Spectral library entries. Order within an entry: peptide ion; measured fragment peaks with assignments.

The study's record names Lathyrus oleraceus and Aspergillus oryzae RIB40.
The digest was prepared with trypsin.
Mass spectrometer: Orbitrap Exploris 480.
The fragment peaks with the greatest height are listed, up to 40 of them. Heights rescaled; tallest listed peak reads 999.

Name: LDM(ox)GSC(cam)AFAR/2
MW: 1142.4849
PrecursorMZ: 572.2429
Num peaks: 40
120.081 235 immonium F
136.077 84
141.103 173
169.098 158
175.119 87 y1
183.148 282
199.180 338
201.124 95 a2
211.144 347
213.122 84
227.175 98
229.119 117 b2
244.094 89
246.156 76 y2
249.124 227
277.117 243
279.098 193
296.124 270
312.156 188 b3-CH4SO
335.190 78
358.197 774
360.104 151
391.163 98
392.146 163
393.226 86 y3
426.195 157 y8-CH4SO++
450.745 186
458.196 84 y8++
459.747 999
464.259 81 y4
624.293 166 y5
649.357 92
711.324 90 y6
750.403 328
768.347 554 y7
821.441 241
915.383 98 y8
918.491 602
966.419 94
1030.401 83 y9
Conf.: strong

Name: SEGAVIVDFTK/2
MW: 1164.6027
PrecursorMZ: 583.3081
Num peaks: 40
120.081 130 immonium F
126.056 99
129.102 468 y1-H2O
130.086 604 y1-NH3
147.113 758 y1
171.077 130
173.093 204
183.113 111
189.087 545 a2
212.104 128
217.082 420 b2
227.104 164
228.134 229 int. GAV
248.161 105 y2
251.067 999
274.103 320 b3
297.186 106
315.196 138
345.142 145 b4
372.223 195
430.241 219
470.266 557
510.263 156 y4
543.331 150
555.235 106
565.319 119
574.204 151
609.327 240 y5
713.434 417
720.386 153
722.411 441 y6
765.198 133
766.200 332
794.196 112
821.473 262 y7
842.475 232
892.527 114 y8
939.524 755
949.535 462 y9
1019.314 149
Conf.: very strong

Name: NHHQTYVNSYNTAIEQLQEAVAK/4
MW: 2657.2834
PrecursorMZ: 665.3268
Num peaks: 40
123.999 199
136.076 999 immonium Y
204.136 217
208.176 215
218.150 598 y2
303.135 377
391.174 252 b6++
481.211 333
487.552 210
498.225 246
517.299 472 y5
532.237 558 b9-H2O++
541.245 707 b9++
600.264 200 b5-H2O
613.763 286
615.830 643
628.326 289 y6-NH3
645.359 623 y6
656.241 227
679.799 614 b11++
712.815 270
713.315 278
716.341 240
721.318 848 b12-H2O++
722.333 392
730.331 580 b12++
734.329 254
756.830 428 b13-H2O++
757.339 661 b13-NH3++
758.446 619 y7
765.845 290 b13++
766.342 347 b13++ isotope
834.461 335
869.479 243 y8-NH3
886.501 628 y8
997.528 464 y9-H2O
1015.546 766 y9
1110.579 237
1128.635 336 y10
1129.667 216
Conf.: very strong

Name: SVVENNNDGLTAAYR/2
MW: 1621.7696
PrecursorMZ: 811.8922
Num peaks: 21
139.506 168
159.113 562 a2
184.068 196
187.108 999 b2
189.954 155
229.119 332 int. VE
286.179 295 b3
338.181 209 y2
409.224 261 y3
480.256 198 y4
581.308 406 y5
751.413 532 y7
866.433 302 y8
980.491 412 y9
1010.981 176
1094.535 530 y10
1191.559 254 y11-NH3
1208.565 822 y11
1320.621 237
1337.618 660 y12
1436.693 315 y13
Conf.: very strong

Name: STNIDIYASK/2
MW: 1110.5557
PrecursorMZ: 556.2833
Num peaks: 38
120.082 192
125.233 188
130.088 367 y1-NH3
136.076 398 immonium Y
143.082 411
147.113 288 y1
155.083 320
161.093 568 a2
171.077 260 b2-H2O
174.056 265
189.087 293 b2
199.181 420
200.140 266
213.090 224
213.123 999
228.134 303
231.097 902
237.122 200
256.129 329
305.180 231 y3
326.210 463
379.215 246
420.733 443
421.242 225
459.447 202
463.229 251
468.247 440 y4
498.264 282
506.775 572
576.656 221
581.323 203 y5
696.355 914 y6
748.366 354
757.420 971
809.455 313 y7
820.432 243
915.494 522
923.482 372 y8
Conf.: very strong

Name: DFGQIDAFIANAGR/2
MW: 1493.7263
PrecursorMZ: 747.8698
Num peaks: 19
120.081 123 immonium F
186.088 231 int. GQ
232.144 102 y2
235.107 735 a2
263.101 634 b2
337.152 230
417.223 106 y4
426.629 95
448.184 310 b4
463.583 107
488.259 385 y5
601.347 313 y6
756.462 131
819.448 399 y8
934.473 999 y9
936.471 158
1047.561 642 y10
1232.644 161 y12
1233.670 149
Conf.: very strong